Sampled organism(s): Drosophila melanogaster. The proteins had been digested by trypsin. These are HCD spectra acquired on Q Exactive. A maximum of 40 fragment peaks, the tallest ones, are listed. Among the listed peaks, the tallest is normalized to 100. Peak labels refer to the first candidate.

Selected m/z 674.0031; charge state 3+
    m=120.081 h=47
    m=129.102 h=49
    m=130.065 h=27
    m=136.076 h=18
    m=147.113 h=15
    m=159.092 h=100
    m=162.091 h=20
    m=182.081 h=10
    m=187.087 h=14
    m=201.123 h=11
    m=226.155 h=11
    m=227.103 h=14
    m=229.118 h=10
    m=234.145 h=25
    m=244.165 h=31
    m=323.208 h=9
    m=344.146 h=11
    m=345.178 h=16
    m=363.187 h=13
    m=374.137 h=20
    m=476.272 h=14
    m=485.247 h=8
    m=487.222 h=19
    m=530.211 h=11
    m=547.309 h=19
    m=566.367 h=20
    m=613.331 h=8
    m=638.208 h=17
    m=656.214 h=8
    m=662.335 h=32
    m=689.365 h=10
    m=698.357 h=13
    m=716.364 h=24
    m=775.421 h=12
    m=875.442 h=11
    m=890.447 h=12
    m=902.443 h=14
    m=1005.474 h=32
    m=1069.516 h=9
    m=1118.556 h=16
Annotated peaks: 147.11 y1, 234.15 y2, 363.19 y3, 476.27 y4, 547.31 y5, 662.34 y6, 775.42 y7, 890.45 y8, 1005.47 y9, 1118.56 y10, 716.36 b6, 902.44 b7, 129.10 y1-18, 345.18 y3-18, 698.36 b6-18, 201.12 internal LD-28, 227.10 internal PE, 229.12 internal LD, 344.15 internal LDD, 374.14 internal PEM(ox), 487.22 internal PEM(ox)L, 159.09 imm W
Sequences that fit: {"KTPEM(ox)LWLDDLDALESK": 0.99}
Elemental formula: C89H142N20O31S; Matched intensity: 63%; Backbone bonds with an ion: 11 of 16; Protein match: DNA topoisomerase 2 (Top2, P15348); Species: Drosophila melanogaster; Neutral mass: 2018.987 Da